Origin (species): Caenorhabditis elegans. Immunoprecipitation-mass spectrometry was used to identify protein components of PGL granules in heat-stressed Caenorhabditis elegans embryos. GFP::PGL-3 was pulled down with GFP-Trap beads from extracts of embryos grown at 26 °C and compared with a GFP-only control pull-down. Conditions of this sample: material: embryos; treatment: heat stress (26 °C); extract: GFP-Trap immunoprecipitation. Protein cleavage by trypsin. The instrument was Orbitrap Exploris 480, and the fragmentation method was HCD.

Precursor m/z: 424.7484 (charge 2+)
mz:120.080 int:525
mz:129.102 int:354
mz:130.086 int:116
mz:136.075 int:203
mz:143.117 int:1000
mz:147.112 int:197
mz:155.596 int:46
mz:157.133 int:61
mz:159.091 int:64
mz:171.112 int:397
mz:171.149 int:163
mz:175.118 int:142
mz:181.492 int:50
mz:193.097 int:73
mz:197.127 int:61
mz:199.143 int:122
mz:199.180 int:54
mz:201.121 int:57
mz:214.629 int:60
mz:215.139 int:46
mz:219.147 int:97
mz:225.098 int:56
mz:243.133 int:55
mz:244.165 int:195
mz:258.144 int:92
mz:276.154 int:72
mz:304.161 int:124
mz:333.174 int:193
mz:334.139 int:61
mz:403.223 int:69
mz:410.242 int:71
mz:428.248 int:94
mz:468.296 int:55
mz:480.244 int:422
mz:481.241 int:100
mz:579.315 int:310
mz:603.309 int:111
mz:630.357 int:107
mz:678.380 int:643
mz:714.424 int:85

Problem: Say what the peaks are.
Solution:
| m/z | ion |
|---|---|
| 147.112 | y1 +K |
| 276.154 | y2 +E |
| 333.174 | y3 +G |
| 480.244 | y4 +F |
| 579.315 | y5 +V |
| 678.380 | y6 +V |
| 171.112 | b2 +AV |
| 129.102 | y1-H2O |
| 130.086 | y1-NH3 |
| 258.144 | y2-H2O |
| 143.117 | a2 |
| 171.149 | int(VV-CO) |
| 199.143 | int(VV) |
| 334.139 | int(FGE) |
| 120.080 | imm F |

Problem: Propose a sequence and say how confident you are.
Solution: AVVVFGEK (99%)

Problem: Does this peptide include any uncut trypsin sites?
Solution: Missed sites: 0.

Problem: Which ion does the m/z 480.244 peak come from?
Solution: You are looking at y4 at m/z 480.244, which corresponds to the last 4 residues (FGEK), charge 1+.

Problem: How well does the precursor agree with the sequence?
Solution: The theoretical m/z is 424.7475, which gives an error of +2.2 ppm.